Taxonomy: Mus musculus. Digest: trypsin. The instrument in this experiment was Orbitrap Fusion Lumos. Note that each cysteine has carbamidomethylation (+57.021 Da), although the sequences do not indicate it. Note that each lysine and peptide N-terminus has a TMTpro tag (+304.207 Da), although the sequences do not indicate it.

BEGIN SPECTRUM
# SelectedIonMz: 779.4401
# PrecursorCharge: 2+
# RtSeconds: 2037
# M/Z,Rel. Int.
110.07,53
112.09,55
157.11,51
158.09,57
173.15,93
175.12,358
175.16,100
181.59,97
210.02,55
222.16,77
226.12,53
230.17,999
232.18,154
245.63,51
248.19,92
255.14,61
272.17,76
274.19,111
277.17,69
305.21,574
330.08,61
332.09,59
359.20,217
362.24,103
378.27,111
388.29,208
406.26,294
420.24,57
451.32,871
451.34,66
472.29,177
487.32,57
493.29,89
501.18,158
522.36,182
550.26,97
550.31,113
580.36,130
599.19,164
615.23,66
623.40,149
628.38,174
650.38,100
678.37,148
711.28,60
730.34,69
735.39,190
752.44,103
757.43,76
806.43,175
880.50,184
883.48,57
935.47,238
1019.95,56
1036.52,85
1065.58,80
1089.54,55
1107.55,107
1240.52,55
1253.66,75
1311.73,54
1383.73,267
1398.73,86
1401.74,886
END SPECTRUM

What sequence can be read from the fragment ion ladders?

In neutral form, the 2+ precursor at m/z 779.4401 has a mass of 1556.866 Da.

From a start of water plus a proton (19.018), the y ions read from the C-terminal end:
y1 451.32: +432.30 = K(+304.21)
y2 522.36: +71.04 = A
y3 623.40: +101.04 = T
y4 752.44: +129.04 = E
y? 880.50: +128.06 = a gap that could be Q, or A + G
y? 1065.58: +185.08 = a gap that could be A + N, or G + Q
Gap between the last y ion and the whole peptide (MH+): 492.29 = a gap that could be S + T, after taking off the terminal +304.21

Start at 1.007 (a proton) and follow the b series from the N-terminus:
b1 406.26: +405.25 = T with the terminal +304.21
b2 493.29: +87.03 = S
b3 550.31: +57.02 = G
b4 678.37: +128.06 = Q
b5 735.39: +57.02 = G
b6 806.43: +71.04 = A
b7 935.47: +129.04 = E
b8 1036.52: +101.05 = T
b9 1107.55: +71.03 = A
End of the b ladder to MH+ - H2O: 432.31 = K(+304.21)

The matching sequence is TSGQGAETAK, which has a calculated mass of 1556.866 Da.

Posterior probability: 99%
Annotated peaks:
* 305.21 = whole tag
* 378.27 = a(1)
* 406.26 = b(1)
* 451.32 = y(1)
* 493.29 = b(2)
* 522.36 = y(2)
* 550.31 = b(3)
* 623.40 = y(3)
* 650.38 = a(4)
* 678.37 = b(4)
* 735.39 = b(5)
* 752.44 = y(4)
* 806.43 = b(6)
* 880.50 = y(6)
* 935.47 = b(7)
* 1036.52 = b(8)
* 1065.58 = y(8)
* 1089.54 = b(9)-H2O
* 1107.55 = b(9)